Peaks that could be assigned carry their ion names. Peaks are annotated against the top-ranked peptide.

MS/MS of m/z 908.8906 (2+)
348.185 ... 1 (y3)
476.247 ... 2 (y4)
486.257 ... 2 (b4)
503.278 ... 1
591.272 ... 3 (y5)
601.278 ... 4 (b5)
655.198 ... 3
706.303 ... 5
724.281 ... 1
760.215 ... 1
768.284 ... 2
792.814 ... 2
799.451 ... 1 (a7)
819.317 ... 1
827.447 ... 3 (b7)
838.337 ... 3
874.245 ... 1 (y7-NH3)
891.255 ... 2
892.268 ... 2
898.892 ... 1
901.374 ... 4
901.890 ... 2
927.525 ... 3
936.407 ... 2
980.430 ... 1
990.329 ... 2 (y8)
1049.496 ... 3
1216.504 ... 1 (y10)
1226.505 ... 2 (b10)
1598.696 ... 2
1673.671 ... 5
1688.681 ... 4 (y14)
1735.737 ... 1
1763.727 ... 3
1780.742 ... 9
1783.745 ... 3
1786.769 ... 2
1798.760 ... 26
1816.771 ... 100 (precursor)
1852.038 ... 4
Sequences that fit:
1. KLEDDILVM[Oxidation]DDQNSK with a calcium ion in place of two protons (+37.947 Da) (unlocalised): tentative, 40%
2. something else: tentative, 60%

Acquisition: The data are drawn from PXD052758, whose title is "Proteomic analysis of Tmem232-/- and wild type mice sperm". The sample comes from Mus musculus. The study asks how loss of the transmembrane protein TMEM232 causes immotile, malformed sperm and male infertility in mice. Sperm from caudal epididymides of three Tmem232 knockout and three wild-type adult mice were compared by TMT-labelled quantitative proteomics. The peptides come from proteins digested with trypsin. Run on timsTOF Pro. Peaks come from MaxQuant's processed lists, in which most multiply charged fragments are given as 1+.